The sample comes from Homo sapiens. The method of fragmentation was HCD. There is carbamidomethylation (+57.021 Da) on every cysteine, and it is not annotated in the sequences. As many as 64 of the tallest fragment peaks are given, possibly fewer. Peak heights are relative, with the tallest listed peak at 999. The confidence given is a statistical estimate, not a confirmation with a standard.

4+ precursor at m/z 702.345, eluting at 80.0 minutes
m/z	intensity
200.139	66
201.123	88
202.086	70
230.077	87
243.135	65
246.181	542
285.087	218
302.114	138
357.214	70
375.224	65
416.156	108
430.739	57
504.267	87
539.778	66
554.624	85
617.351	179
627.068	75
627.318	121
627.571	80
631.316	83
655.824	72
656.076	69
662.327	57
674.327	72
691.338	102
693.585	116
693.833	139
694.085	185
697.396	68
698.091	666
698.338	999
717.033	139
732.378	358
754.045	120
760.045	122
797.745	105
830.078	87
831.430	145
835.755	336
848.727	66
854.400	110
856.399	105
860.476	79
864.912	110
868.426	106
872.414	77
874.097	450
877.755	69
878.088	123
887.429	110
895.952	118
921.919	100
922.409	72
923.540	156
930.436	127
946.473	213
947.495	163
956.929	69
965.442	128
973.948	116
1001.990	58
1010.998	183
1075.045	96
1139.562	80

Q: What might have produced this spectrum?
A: WDNLEKETEGLRQEMSKDLEEVK [secure, 99%]

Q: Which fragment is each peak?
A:
prec-NH3++++ isotope 698.338
prec-NH3++++ 698.091
y2 246.181
y22+++ 874.097
y6 732.378
y21+++ 835.755
y16++ 946.473
y17++ 1010.998
y5 617.351
y14++ 831.430
y18+++ 717.033
b2 302.114
b16-NH3++ 965.442
b15++ 930.436
y19+++ 760.045
y21++++ isotope 627.318
y15++ 895.952
b16++ 973.948
b21+++ 854.400
b14++ 864.912
b22+++ 887.429
b3 416.156
y20+++ 797.745
b14-NH3++ 856.399
b15-NH3++ 921.919
y18++ 1075.045
y4 504.267
int DN 230.077
y14+++ 554.624
y16+++ 631.316
y21++++ 2nd isotope 627.571
y19++ 1139.562
y7 860.476
y21++++ 627.068
y17+++ 674.327
y22++++ 655.824
y3-H2O 357.214
y22++++ isotope 656.076
y9++ 539.778
int LE 243.135
y3 375.224
y17-H2O++ 1001.990
y7++ 430.739